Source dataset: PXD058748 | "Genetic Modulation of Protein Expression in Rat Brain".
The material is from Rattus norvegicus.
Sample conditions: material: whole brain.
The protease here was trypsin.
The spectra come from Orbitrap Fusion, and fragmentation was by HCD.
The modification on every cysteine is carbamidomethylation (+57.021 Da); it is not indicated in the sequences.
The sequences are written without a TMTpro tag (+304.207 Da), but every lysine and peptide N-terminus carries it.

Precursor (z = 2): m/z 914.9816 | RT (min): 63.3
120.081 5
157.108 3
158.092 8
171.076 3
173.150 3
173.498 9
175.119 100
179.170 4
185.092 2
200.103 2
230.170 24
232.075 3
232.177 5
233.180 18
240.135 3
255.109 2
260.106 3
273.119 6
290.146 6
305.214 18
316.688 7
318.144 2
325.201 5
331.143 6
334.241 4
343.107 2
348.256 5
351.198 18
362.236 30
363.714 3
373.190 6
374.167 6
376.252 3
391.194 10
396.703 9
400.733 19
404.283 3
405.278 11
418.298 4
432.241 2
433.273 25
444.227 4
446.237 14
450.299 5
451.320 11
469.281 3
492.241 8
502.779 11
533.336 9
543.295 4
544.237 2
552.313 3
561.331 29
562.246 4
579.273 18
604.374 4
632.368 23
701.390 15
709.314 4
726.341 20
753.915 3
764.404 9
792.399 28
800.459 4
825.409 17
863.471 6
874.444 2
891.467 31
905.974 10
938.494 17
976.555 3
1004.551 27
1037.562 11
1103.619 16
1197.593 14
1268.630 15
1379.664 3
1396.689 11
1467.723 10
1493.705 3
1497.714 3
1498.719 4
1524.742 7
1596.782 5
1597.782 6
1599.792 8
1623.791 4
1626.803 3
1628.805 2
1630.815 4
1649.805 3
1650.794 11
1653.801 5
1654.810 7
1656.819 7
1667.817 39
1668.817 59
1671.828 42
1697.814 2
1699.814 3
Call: GAQACVLVFSTTDR
P(correct): 0.99
Modifications: only the fixed ones
Calculated mass: 1827.9474 Da
Precursor mass error: +0.7 ppm
Protein match: Ras-related protein Rab-23 (Rab23, D3ZRM5)
Protein positions: 81-94
Stretches of unproven order: none
Annotated peaks: {"175.119": "y1", "290.146": "y2", "391.194": "y3", "492.241": "y4", "579.273": "y5", "726.341": "y6", "825.409": "y7", "938.494": "y8", "1037.562": "y9", "1197.593": "y10", "1268.630": "y11", "1396.689": "y12", "1467.723": "y13", "362.236": "b1", "433.273": "b2", "561.331": "b3", "632.368": "b4", "792.399": "b5", "891.467": "b6", "1004.551": "b7", "1103.619": "b8", "157.108": "y1-H2O", "158.092": "y1-NH3", "273.119": "y2-NH3", "374.167": "y3-NH3", "562.246": "y5-NH3", "709.314": "y6-NH3", "1379.664": "y12-NH3", "874.444": "b6-NH3", "334.241": "a1", "405.278": "a2", "533.336": "a3", "604.374": "a4", "764.404": "a5", "863.471": "a6", "976.555": "a7", "905.974": "precursor-H2O^2", "200.103": "AQ internal", "232.075": "AC internal", "260.106": "CV internal", "331.143": "ACV internal", "373.190": "CVL internal", "444.227": "ACVL internal", "120.081": "imm(F)", "305.214": "whole tag"}